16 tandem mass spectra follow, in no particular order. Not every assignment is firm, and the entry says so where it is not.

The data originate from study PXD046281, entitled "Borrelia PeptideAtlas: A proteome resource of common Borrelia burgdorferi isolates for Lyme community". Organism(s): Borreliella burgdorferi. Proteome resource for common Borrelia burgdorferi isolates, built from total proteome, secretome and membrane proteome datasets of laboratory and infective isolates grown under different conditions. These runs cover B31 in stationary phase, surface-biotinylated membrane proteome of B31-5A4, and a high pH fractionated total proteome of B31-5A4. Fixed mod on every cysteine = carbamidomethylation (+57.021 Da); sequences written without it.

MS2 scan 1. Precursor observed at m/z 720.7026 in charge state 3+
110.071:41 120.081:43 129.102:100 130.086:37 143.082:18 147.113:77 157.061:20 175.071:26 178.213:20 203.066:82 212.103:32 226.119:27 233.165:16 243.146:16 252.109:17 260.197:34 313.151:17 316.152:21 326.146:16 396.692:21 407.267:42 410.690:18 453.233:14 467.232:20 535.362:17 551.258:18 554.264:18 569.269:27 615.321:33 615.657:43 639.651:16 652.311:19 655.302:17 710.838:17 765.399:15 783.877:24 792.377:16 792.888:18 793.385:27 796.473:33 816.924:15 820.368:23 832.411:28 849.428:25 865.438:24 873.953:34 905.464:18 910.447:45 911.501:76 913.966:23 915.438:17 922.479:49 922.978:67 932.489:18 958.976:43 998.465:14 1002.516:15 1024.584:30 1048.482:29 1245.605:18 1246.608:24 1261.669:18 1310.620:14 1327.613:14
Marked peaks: y1 +K 147.113, y2 +L 260.197, y3 +F 407.267, y4 +K 535.362, y6 +FN 796.473, y7 +D 911.501, y8 +I 1024.584, y13^2 816.924, y14^2 +N 873.953, y15^2 +P 922.479, y15^3 615.321, b2 +SD 203.066, b3 +L 316.152, b9 998.465, y1-H2O 129.102, y1-NH3 130.086, y14-NH3^2 865.438, y15-NH3^2 913.966, a2 175.071, internal PNN 326.146, internal PNNKD 569.269, immonium H 110.071, immonium F 120.081, y15^3 M+1 615.657, y15^2 M+1 922.978
Peptide candidates:
#1 SDLPNNKDNHIDFNKFLK isolated at M+1 - 90%

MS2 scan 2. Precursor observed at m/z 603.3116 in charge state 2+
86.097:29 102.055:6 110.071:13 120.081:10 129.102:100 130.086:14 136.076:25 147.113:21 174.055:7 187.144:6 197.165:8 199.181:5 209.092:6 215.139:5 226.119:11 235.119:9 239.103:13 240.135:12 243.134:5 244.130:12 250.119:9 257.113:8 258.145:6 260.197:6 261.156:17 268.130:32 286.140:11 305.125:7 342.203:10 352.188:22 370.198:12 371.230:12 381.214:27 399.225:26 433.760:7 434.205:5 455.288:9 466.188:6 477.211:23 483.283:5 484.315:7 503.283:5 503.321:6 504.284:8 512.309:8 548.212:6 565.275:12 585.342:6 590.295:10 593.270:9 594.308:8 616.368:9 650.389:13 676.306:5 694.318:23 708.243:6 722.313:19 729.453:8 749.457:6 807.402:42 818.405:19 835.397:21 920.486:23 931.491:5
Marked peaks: no ion series assigned
Peptide candidates: no peptide assigned

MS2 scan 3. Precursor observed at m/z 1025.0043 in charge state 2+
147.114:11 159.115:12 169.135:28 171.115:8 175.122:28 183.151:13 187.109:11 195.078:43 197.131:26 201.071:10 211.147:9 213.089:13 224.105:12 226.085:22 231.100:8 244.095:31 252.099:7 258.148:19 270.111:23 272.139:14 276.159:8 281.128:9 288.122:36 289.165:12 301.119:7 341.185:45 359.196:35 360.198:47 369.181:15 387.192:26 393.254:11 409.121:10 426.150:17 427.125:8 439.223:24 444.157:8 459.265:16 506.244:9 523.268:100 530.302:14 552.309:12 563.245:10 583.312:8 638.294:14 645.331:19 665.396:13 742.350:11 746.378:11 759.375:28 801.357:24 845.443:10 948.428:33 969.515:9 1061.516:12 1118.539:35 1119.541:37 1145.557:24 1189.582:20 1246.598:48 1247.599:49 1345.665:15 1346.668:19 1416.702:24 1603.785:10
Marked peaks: y1 +R 175.122, y2 +N 289.165, y3 +A 360.198, y4 +Y 523.268, y5 +D 638.294, y6 +Y 801.357, y7 +F 948.428, y8 +L 1061.516, y9 +G 1118.539, y10 +A 1189.582, y11 +G 1246.598, y12 +V 1345.665, y13 +A 1416.702, y2-NH3 272.139, y4-NH3 506.244, y9 M+1 1119.541, y11 M+1 1247.599, y12 M+1 1346.668
Peptide candidates:
#1 [+42.0106]-PLLS[+79.9663]VAVGAGLFYDYANR isolated at M+1 - 99%

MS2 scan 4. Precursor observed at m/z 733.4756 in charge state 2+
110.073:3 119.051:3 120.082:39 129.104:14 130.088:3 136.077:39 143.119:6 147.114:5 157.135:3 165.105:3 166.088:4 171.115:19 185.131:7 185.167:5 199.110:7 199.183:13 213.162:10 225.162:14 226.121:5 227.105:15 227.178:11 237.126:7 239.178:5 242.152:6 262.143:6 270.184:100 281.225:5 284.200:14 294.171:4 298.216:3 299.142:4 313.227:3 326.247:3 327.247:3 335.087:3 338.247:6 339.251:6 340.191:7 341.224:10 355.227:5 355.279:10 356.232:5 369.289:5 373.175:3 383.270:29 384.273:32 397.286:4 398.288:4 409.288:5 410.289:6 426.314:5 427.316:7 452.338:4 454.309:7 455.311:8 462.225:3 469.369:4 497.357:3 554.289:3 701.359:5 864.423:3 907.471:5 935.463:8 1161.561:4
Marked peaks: no ion series assigned
Peptide candidates: no reliable match

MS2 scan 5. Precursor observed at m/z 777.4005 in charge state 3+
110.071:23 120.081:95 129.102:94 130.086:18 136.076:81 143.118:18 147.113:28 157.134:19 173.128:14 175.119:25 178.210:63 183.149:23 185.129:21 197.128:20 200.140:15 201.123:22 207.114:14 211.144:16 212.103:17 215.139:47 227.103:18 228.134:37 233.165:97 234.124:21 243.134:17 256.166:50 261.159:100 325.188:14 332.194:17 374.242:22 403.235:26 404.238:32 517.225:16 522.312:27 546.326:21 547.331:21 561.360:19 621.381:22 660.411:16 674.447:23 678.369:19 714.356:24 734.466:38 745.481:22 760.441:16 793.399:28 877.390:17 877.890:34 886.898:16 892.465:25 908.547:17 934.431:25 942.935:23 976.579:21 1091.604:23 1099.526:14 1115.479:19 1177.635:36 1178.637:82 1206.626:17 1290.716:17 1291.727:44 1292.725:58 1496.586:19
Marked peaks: no ion series assigned
Peptide candidates: unassigned

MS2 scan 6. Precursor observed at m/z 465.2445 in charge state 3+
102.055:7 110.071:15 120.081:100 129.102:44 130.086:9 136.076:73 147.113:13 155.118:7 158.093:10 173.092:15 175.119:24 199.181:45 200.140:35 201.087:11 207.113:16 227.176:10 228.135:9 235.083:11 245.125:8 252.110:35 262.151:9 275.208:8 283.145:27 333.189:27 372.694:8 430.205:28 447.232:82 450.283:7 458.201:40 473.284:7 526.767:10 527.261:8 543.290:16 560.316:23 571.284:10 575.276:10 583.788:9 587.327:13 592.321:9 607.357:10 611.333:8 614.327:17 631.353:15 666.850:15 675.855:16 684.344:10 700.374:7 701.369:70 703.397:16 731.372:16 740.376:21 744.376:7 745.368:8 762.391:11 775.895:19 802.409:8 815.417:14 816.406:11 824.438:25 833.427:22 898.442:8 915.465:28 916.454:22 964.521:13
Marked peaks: no ion series assigned
Peptide candidates: unassigned

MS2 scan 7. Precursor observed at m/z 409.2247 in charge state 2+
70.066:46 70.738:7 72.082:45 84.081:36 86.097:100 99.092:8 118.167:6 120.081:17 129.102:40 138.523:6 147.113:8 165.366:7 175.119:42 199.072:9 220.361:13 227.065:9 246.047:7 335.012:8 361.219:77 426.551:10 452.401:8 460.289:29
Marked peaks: y1 +R 175.119, y3 +SV 361.219, y4 +V 460.289, immonium V 72.082, immonium L/I 86.097
Peptide candidates:
#1 IEN[+0.9840]VSVR - 98%

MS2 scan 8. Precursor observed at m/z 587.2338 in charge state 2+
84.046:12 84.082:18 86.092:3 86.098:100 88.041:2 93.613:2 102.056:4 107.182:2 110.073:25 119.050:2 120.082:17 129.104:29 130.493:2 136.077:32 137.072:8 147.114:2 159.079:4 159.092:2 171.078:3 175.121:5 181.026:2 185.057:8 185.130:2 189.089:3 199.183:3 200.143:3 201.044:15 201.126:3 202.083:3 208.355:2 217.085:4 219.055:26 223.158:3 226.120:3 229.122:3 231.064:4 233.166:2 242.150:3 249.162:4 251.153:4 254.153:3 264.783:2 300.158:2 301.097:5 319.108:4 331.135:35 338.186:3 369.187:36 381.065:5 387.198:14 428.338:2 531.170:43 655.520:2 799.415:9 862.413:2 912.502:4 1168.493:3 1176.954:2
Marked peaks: no ion series assigned
Peptide candidates: not identified

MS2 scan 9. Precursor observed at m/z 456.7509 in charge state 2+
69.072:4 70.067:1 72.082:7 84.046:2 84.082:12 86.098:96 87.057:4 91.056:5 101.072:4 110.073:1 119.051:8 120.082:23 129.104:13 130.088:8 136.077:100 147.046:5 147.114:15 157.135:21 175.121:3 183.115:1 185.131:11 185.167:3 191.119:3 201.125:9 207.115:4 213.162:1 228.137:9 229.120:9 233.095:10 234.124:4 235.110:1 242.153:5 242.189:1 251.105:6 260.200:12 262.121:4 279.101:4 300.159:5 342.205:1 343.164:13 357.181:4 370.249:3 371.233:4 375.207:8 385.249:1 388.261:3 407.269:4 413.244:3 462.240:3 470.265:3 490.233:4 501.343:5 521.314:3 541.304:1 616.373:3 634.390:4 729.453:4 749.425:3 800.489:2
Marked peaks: y1 +K 147.114, y2 +I 260.200, b2 +VQ 228.137, b3 +F 375.207, b4 +N[+0.9840] 490.233, y1-H2O 129.104, y1-NH3 130.088, y2-H2O 242.189, a4 462.240, internal N[+0.9840]Y-CO 251.105, internal N[+0.9840]Y 279.101, immonium V 72.082, immonium Q-NH3 84.046, immonium K-NH3 84.082, immonium L/I 86.098, immonium Q 101.072, immonium F 120.082, immonium Y 136.077
Peptide candidates:
#1 VQFN[+0.9840]YIK - 65%
#2 VQ[+0.9840]FNYIK - 25%
#3 VQFNYIK isolated at M+1 - 5%

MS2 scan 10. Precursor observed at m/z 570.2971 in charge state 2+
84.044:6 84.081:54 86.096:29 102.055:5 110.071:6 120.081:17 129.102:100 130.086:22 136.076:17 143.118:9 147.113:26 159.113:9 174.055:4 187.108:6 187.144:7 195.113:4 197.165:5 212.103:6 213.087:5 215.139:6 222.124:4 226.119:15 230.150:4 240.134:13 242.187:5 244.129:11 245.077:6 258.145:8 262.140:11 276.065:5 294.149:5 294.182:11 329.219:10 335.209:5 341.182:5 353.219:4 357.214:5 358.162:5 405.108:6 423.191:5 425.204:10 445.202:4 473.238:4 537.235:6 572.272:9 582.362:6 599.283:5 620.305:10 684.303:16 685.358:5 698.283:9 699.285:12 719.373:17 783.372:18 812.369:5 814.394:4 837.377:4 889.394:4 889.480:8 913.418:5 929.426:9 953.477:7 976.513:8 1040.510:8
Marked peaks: y1 +K 147.113, y2 +M[+15.9949] 294.149, y3 +E 423.191, y4 +N 537.235, y5 +F 684.303, y6 +V 783.372, y8 +GI 953.477, y9 +S 1040.510, b2 +VS 187.108, b3 +G 244.129, b4 +I 357.214, y1-H2O 129.102, y1-NH3 130.086, y2-CH4SO 230.150, y4-CH4SO 473.238, y5-CH4SO 620.305, y6-CH4SO 719.373, y8-CH4SO 889.480, y9-CH4SO 976.513, b3-H2O 226.119, a2 159.113, a4 329.219, internal SGI-H2O 240.134, internal SGI 258.145, immonium E-H2O 84.044, immonium K-NH3 84.081, immonium L/I 86.096, immonium E 102.055, immonium F 120.081
Peptide candidates:
#1 VSGIVFNEM[+15.9949]K - 90%

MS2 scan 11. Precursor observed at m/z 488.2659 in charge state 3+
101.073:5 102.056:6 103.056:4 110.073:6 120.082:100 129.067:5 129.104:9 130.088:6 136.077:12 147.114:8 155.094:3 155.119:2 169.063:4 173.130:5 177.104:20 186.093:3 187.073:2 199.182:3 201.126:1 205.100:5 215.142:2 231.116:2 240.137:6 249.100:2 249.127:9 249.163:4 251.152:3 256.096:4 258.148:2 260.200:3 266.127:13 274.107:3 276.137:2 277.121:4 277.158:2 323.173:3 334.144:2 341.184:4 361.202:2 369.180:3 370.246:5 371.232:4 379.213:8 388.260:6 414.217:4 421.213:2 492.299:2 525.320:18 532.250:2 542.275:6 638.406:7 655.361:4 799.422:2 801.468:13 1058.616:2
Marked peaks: no ion series assigned
Peptide candidates: unknown

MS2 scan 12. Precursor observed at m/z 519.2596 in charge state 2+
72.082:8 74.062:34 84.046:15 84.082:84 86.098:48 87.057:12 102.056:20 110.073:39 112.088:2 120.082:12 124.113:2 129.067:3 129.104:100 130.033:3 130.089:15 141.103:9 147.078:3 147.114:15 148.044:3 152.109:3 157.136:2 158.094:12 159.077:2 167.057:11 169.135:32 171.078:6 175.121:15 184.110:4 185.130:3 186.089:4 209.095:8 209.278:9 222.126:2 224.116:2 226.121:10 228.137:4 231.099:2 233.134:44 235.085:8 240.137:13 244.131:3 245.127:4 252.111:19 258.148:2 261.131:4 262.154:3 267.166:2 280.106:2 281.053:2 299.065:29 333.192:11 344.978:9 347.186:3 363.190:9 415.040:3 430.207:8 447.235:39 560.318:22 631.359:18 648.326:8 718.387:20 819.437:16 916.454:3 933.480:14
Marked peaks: y1 +K 147.114, y3 +SE 363.190, b4 447.235, b5 +I 560.318, y1-H2O 129.104, y1-NH3 130.089, y2-H2O 258.148, y4-NH3^2 231.099, immonium V 72.082, immonium E-H2O 84.046, immonium K-NH3 84.082, immonium L/I 86.098, immonium E 102.056
Peptide candidates:
#1 M[+15.9949]VLSIN[+0.9840]SEK - 85%
#2 M[+15.9949]VLSINSEK isolated at M+1 - 10%
Deamidation and a 13C precursor both add about 1 Da.

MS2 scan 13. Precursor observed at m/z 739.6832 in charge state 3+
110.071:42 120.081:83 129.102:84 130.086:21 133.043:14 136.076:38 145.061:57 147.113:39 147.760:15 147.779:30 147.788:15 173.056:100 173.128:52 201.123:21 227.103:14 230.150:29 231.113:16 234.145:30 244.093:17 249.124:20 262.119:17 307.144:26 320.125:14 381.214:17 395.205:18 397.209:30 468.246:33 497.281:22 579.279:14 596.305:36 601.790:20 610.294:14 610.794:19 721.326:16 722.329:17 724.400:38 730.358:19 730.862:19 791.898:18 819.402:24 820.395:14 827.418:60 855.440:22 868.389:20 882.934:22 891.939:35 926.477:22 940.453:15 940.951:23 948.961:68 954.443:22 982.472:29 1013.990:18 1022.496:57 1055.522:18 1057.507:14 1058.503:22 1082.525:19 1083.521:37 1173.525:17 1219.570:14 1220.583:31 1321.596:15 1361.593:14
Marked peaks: no ion series assigned
Peptide candidates: unknown

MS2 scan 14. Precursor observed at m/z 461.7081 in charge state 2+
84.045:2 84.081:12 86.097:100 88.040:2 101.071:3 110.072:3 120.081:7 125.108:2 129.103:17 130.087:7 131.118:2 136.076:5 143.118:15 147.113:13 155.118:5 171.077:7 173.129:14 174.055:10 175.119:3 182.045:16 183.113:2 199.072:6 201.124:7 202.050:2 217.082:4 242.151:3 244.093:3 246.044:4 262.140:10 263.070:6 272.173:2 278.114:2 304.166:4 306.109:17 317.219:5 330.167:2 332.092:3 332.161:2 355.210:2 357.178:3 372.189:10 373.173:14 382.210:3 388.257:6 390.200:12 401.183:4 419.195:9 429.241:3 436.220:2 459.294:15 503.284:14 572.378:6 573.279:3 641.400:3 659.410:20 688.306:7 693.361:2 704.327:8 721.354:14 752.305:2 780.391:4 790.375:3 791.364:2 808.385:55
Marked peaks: no ion series assigned
Peptide candidates: none found

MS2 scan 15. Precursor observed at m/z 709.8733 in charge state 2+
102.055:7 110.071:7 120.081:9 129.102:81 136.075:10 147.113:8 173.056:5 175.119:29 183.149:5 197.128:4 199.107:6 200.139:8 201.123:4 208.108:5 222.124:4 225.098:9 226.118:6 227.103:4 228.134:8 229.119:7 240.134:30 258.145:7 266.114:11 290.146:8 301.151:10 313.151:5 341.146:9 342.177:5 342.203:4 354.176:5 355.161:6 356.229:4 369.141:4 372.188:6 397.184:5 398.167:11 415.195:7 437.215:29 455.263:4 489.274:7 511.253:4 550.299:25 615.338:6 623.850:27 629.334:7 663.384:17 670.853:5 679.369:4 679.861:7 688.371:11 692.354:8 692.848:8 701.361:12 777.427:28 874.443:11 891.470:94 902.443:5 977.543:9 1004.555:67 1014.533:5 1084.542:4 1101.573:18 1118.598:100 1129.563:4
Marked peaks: y1 +R 175.119, y2 +D 290.146, y3 +F 437.215, y4 +I 550.299, y5 +L 663.384, y6 +N 777.427, y7 +N 891.470, y8 +I 1004.555, y9 +N 1118.598, y10^2 +K 623.850, y7-NH3 874.443, y9-NH3 1101.573, y10-NH3^2 615.338, internal NI-CO 200.139, internal NI 228.134, internal NIN 342.177, internal KNI 356.229, internal INNL 455.263, internal LIFD 489.274, immonium E 102.055, immonium F 120.081
Peptide candidates:
#1 [+42.0106]-EKNINNLIFDR isolated at M+1 - 90%

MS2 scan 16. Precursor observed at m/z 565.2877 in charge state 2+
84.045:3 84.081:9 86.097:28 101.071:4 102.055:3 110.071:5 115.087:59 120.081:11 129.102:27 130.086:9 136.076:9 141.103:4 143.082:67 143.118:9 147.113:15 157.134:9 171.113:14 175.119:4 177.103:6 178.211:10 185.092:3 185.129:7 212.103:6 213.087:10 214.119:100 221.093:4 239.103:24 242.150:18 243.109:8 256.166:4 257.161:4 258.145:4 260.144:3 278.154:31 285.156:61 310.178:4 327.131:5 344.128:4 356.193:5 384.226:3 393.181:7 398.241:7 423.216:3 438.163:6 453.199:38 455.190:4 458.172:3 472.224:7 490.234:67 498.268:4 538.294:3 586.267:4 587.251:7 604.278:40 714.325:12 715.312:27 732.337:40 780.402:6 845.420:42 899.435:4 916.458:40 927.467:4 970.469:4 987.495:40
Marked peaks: y1 +K 147.113, y2 +M 278.154, y3 +D 393.181, y4 +P 490.234, y5 +N 604.278, y6 +Q 732.337, y7 +L 845.420, y7^2 423.216, y8 +A 916.458, y9 +A 987.495, y1-H2O 129.102, y1-NH3 130.086, y2-H2O 260.144, y4-H2O 472.224, y5-H2O 586.267, y5-NH3 587.251, y6-H2O 714.325, y6-NH3 715.312, y8-NH3 899.435, y9-NH3 970.469, a2 185.129, a3 256.166, internal AA-CO 115.087, internal AA 143.082, internal PD-CO 185.092, internal NP 212.103, internal PD 213.087, internal LQ 242.150, internal QN 243.109, internal NPD 327.131, internal PDM 344.128, internal LQN 356.193, internal AALQ 384.226, internal QNPD 455.190, internal NPDM 458.172, immonium Q-NH3 84.045, immonium K-NH3 84.081, immonium L/I 86.097, immonium Q 101.071
Peptide candidates:
#1 [+42.0106]-VAALQNPDMK isolated at M+1 - 90%